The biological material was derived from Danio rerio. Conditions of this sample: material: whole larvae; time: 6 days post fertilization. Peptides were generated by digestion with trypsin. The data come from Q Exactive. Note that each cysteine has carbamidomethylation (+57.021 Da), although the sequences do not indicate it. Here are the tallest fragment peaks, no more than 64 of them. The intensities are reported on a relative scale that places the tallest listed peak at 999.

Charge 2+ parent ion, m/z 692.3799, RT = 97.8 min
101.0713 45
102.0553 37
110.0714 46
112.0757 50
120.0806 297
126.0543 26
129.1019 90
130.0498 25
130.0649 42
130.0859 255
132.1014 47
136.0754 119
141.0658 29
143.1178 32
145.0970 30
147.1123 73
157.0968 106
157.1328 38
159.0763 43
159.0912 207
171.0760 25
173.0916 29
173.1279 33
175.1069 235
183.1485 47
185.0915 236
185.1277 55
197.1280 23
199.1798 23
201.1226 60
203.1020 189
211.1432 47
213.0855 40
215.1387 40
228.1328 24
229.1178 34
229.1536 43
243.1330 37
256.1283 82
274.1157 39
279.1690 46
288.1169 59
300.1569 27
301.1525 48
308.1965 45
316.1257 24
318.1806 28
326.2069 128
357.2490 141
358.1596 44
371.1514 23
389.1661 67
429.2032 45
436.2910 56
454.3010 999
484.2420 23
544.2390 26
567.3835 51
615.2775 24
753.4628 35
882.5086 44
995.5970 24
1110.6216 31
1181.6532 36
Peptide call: TTADLEWIPPLK
How sure: high
Mods: none
Molecular formula: C65H102N14O19
Theoretical neutral mass: 1382.7446 Da
Taxon: Danio rerio
Peak annotations: 102.0553 Imm-E; 129.1019 y1-H2O; 130.0859 y1-NH3; 145.0970 internal TA-CO; 147.1123 y1; 159.0912 Imm-W; 173.0916 internal TA; 175.1069 a2; 183.1485 internal IP-CO; 185.0915 b2-H2O; 201.1226 internal DL-CO; 203.1020 b2; 211.1432 internal IP; 215.1387 internal LE-CO; 229.1178 internal DL; 243.1330 internal LE; 256.1283 b3-H2O; 288.1169 internal TAD; 300.1569 internal ADL; 308.1965 internal IPP; 316.1257 internal EW; 357.2490 y3; 358.1596 internal DLE; 371.1514 b4-H2O; 389.1661 b4; 436.2910 y4-H2O; 454.3010 y4; 484.2420 b5-H2O; 544.2390 internal DLEW; 567.3835 y5; 753.4628 y6; 882.5086 y7; 995.5970 y8; 1110.6216 y9; 1181.6532 y10